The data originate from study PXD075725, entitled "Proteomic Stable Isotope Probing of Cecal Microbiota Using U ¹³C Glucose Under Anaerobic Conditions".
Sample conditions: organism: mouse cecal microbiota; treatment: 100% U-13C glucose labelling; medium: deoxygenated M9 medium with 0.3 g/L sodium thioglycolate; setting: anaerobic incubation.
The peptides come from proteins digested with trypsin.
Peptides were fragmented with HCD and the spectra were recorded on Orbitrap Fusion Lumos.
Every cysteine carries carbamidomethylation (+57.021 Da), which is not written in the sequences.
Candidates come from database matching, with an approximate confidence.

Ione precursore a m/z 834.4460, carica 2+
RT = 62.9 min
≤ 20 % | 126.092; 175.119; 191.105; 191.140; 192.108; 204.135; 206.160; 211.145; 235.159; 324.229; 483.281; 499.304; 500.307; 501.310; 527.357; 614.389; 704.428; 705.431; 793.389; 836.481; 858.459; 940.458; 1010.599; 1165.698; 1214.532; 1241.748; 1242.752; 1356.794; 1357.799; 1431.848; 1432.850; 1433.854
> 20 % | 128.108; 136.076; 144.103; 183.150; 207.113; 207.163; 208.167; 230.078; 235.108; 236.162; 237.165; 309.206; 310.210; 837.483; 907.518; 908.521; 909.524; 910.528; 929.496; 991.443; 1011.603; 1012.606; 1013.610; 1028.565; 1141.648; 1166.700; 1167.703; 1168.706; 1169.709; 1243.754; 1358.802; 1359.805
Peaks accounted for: y2 +GK at 204.135, y5 +PLL at 527.357, y6 +S at 614.389, y8 +ED at 858.459, y9 +A at 929.496, y10 +V at 1028.565, y11 +L at 1141.648, b2 +ND at 230.078
Possible sequences:
* NDSPILVAEDSPLLGK, 90%
Molecular formula: C73H122N18O26 | Precursor mass error: -0.2 ppm | Intensity explained: 12% | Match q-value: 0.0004 | Precursor neutral mass: 1666.877 Da | Residues the ladder does not order: N1-D2, S3-I5, E9-D10, P12-L14, G15-K16